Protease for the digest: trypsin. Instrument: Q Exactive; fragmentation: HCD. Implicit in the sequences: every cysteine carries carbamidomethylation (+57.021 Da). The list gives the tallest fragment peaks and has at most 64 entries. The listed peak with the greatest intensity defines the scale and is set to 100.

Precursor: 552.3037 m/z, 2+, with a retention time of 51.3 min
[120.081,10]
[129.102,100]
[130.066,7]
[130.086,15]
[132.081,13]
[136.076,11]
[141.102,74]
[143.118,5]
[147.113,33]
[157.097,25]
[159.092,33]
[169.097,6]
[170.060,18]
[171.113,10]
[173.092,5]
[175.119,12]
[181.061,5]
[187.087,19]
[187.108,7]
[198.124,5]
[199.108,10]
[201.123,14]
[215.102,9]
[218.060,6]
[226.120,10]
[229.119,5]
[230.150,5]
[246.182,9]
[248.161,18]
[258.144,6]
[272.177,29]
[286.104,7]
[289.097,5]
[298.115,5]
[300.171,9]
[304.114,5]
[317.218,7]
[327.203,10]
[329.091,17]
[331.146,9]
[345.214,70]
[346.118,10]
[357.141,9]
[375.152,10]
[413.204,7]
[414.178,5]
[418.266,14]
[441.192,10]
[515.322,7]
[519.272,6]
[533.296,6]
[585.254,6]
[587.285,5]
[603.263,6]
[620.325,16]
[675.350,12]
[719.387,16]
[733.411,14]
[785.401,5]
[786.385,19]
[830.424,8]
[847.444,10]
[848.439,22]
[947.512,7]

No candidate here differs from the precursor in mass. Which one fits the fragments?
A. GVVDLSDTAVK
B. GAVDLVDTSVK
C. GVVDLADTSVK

Candidate A. Matches among the b and y ions: 10 for A, 2 for B and 7 for C.

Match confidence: 99%
Fragment ions: 147.113 [y1], 246.182 [y2], 317.218 [y3], 418.266 [y4], 533.296 [y5], 620.325 [y6], 733.411 [y7], 848.439 [y8], 947.512 [y9], 157.097 [b2], 130.086 [y1-17], 258.144 [y5-18^2], 830.424 [y8-18], 129.102 [a2], 286.104 [internal-SDT-18], 304.114 [internal-SDT], 375.152 [internal-SDTA]